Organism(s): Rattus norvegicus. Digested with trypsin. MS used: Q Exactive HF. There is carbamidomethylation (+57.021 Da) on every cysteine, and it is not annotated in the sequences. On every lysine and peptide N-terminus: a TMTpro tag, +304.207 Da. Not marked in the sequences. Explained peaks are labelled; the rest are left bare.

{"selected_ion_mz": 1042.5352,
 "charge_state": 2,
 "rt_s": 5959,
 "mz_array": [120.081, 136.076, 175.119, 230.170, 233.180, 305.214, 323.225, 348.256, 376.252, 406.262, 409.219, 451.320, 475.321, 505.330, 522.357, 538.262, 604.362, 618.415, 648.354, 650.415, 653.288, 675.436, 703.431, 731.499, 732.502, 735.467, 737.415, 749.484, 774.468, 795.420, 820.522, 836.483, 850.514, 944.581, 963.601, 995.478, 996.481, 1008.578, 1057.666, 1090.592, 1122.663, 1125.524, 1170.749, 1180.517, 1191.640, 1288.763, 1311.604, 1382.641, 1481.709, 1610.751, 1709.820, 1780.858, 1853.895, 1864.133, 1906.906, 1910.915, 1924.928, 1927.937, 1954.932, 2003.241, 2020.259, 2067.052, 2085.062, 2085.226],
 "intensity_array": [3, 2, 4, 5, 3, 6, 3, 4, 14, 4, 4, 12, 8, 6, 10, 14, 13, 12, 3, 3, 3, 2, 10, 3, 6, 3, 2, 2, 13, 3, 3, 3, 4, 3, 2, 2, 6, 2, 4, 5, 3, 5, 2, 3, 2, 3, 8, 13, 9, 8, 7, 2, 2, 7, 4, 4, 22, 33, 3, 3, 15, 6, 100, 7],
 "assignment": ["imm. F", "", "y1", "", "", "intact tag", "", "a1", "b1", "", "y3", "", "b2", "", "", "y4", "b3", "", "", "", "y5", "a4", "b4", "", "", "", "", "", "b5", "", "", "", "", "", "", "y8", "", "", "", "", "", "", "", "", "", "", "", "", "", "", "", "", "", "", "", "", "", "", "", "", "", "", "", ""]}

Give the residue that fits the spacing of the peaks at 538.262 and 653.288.
A difference of 115.026 is observed; it matches aspartate (D), residue mass 115.027.

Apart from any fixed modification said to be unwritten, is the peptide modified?
None to report.

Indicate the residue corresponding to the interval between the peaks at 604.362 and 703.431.
For a gap of 99.069, the match is valine (V), with residue mass 99.068.

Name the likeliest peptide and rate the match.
{"AVEVAWETLQDEFSR": "99%"}

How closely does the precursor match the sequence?
The error is +0.6 ppm relative to the theoretical m/z of 1042.5346.